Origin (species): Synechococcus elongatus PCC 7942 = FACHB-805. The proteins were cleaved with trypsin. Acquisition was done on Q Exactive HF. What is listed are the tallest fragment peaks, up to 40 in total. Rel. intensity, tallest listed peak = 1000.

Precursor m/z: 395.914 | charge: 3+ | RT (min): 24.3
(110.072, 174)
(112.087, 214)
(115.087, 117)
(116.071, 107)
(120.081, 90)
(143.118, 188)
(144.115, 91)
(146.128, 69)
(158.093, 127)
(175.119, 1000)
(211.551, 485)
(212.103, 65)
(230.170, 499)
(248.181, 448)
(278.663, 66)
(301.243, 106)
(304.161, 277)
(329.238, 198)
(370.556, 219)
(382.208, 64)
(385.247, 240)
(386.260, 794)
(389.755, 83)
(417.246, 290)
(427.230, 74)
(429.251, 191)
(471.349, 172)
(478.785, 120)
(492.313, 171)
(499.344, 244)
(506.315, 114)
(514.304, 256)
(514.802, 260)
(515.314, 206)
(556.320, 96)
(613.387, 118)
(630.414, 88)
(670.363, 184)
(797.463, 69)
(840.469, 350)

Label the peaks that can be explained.
175.119 -> y1; 386.260 -> b2; 230.170 -> cleaved tag; 840.469 -> y7-NH3; 417.246 -> y3; 304.161 -> y2; 499.344 -> b3; 385.247 -> b5^2; 112.087 -> immonium R-NH3; 329.238 -> b1; 429.251 -> y7^2; 670.363 -> y5-NH3; 471.349 -> a3; 158.093 -> y1-NH3; 613.387 -> b4; 506.315 -> b7^2; 301.243 -> a1; 556.320 -> y4-NH3; 278.663 -> y4-NH3^2

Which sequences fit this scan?
[+229.1629]-VGLNRLER - 99%